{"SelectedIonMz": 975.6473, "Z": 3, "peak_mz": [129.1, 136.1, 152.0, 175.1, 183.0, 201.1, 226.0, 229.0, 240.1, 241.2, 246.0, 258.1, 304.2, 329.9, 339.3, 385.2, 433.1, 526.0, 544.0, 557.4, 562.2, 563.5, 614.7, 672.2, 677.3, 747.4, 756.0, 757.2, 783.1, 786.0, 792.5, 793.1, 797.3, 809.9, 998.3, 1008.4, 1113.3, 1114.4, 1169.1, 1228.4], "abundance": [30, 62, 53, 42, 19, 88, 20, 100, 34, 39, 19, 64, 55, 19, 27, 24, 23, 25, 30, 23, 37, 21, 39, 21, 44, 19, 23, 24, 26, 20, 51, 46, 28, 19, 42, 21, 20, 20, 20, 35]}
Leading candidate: VEEQVEDS(+79.97)DDEEDDDS(+79.97)HDDEEER
Confidence in the match: 99%
Other possibilities: -
Modified residues: phosphorylation on S8 and phosphorylation on S16
Monoisotopic mass: 2923.9190 Da
Precursor mass error: +0.4 ppm
Explained intensity: 45%
Cleavages seen: 8 of 22
Protein match: RNA-binding protein 28 (Rbm28, Q8CGC6)
Protein's organism: Mus musculus
Matched peaks:
229.0,b2
201.1,a2
304.2,y2
792.5,y6
677.3,y5
175.1,y1
614.7,y10-98(2+)
562.2,y4
1228.4,y10-98
339.3,y5(2+)
433.1,y3
557.4,y9-98(2+) or a5
672.2,y11-98(2+)
786.0,y12(2+)
1113.3,y9-98

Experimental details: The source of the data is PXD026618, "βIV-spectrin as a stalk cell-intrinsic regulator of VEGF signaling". Source organism: Mus musculus. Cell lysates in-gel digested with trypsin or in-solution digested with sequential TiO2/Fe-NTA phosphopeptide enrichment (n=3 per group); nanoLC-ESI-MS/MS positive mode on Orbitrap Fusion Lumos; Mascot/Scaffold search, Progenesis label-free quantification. Conditions of this sample: material: endothelial cells; extract: phosphopeptide enrichment, TiO2. Acquisition was done on Orbitrap Fusion Lumos. Fragments were measured at unit resolution, so match them within 0.5 m/z.